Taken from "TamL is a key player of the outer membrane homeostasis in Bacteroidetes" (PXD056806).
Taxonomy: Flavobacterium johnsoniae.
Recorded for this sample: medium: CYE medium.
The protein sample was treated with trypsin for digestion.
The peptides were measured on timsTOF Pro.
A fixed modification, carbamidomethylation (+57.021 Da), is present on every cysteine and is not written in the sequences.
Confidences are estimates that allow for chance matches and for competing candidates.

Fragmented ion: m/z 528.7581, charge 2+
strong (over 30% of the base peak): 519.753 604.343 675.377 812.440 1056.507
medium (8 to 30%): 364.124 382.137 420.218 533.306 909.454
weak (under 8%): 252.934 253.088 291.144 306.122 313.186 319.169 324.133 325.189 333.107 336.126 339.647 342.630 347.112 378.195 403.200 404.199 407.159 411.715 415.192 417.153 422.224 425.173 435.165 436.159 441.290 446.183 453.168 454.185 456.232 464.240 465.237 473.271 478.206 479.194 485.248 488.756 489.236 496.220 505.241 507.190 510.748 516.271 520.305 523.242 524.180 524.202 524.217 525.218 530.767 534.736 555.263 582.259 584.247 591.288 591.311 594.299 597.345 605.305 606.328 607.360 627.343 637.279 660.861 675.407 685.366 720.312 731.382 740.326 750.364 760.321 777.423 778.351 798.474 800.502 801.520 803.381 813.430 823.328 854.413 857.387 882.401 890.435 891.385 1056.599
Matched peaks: y3 319.169; internal DHA 324.133; b3-H2O 364.124; b3 382.137; y4-NH3 403.200; y4 420.218; b4-H2O 435.165; b4 453.168; y9++ 464.240; a5 496.220; y5-NH3 516.271; p-H2O++ 519.753; b5 524.217; y5 533.306; y6 604.343; y7 675.377; y8 812.440; b9 882.401; y9-H2O 909.454; p 1056.507
Likeliest peptide: EDHAALTGSR
Posterior probability: 99%
PTMs: none
Molecular formula: C42H69N15O17
Monoisotopic mass: 1055.4996 Da
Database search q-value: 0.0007
Precursor neutral mass: 1055.502 Da
Peptide ends: one end was not made by the enzyme
Residues whose order the peaks leave open: G8-S9